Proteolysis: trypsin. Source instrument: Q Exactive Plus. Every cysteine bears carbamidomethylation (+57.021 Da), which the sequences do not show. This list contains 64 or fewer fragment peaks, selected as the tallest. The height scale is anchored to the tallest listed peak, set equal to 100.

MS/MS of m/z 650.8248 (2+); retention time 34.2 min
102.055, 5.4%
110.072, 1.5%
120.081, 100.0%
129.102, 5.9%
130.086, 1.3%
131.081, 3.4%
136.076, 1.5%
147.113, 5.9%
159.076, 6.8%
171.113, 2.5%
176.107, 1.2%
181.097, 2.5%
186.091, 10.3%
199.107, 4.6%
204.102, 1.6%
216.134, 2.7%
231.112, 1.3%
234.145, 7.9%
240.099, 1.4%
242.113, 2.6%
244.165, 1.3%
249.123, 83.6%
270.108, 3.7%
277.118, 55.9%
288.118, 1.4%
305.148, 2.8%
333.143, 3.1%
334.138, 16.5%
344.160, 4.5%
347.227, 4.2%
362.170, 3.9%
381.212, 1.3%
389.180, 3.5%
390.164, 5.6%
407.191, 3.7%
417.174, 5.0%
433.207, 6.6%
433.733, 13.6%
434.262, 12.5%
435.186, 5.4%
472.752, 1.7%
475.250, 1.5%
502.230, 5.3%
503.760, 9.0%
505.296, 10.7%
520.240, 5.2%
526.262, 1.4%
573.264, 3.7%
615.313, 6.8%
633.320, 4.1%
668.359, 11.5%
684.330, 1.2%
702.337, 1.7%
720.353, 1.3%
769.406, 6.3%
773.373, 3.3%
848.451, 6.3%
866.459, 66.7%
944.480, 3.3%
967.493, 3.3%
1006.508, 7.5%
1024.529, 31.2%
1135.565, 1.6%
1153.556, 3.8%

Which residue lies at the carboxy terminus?
Lysine, symbol K.

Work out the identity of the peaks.
y1 +K	147.113
y2 +S	234.145
y3 +L	347.227
y4 +S	434.262
y5 +A	505.296
y6 +Y	668.359
y7 +T	769.406
y8 +P	866.459
y8 2+	433.733
y10 +GT	1024.529
b2 +FE	277.118
b3 +G	334.138
b4 +T	435.186
y1-H2O	129.102
y1-NH3	130.086
y2-H2O	216.134
y8-H2O	848.451
y9-H2O 2+	475.250
y10-H2O	1006.508
y10-H2O 2+	503.760
y11-H2O	1135.565
b4-H2O	417.174
a2	249.123
a4	407.191
internal GT-CO	131.081
internal GT	159.076
internal TP-CO	171.113
internal TP-H2O	181.097
internal TP	199.107
internal EGT-H2O	270.108
internal EGT	288.118
internal PTY-H2O	344.160
internal PTY	362.170
internal PTYA	433.207
internal PTYAS	520.240
internal PTYASL	633.320
immonium E	102.055
immonium F	120.081
immonium Y	136.076

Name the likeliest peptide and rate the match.
FEGTPTYASLSK (prob. 0.99)

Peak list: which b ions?
b2, b3 and b4.